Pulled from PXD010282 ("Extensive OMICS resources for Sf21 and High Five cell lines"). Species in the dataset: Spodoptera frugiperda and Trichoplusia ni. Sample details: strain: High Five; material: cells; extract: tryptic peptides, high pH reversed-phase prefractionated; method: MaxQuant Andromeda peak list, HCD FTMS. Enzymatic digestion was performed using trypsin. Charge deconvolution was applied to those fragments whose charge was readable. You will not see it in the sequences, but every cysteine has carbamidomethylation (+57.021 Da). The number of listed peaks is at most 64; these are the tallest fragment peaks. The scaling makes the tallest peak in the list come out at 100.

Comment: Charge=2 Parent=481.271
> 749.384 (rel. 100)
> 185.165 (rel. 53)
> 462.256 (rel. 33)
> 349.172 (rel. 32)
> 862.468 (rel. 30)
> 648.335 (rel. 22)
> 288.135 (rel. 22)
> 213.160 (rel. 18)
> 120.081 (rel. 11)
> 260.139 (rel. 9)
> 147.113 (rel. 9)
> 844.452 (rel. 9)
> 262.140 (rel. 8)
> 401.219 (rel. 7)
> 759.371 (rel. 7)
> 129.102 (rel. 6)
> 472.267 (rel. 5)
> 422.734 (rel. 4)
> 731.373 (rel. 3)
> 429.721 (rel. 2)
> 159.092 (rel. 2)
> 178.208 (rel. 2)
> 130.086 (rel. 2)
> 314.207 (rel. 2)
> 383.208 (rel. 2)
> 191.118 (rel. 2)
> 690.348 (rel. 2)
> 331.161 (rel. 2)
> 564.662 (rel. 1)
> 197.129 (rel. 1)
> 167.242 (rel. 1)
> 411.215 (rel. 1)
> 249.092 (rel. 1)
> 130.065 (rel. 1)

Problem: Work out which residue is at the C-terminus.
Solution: Lysine (K).

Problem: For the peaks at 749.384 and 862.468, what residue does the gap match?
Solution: The two peaks differ by 113.084; this matches leucine or isoleucine (L/I), residue mass 113.084.

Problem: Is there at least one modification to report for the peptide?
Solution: No, there is none to report.

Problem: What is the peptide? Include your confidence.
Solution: VLTWLSDK
Estimated confidence: 0.99

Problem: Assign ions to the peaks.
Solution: 129.102 [y1-H2O], 130.086 [y1-NH3], 147.113 [y1], 159.092 [immonium W], 185.165 [a2], 213.160 [b2], 260.139 [int(TW-CO)], 262.140 [y2], 288.135 [int(TW)], 314.207 [b3], 331.161 [y3-H2O], 349.172 [y3], 383.208 [int(LTW-H2O)], 401.219 [int(LTW)], 422.734 [y7-H2O 2+], 462.256 [y4], 472.267 [precursor-H2O 2+], 648.335 [y5], 731.373 [y6-H2O], 749.384 [y6], 844.452 [y7-H2O], 862.468 [y7]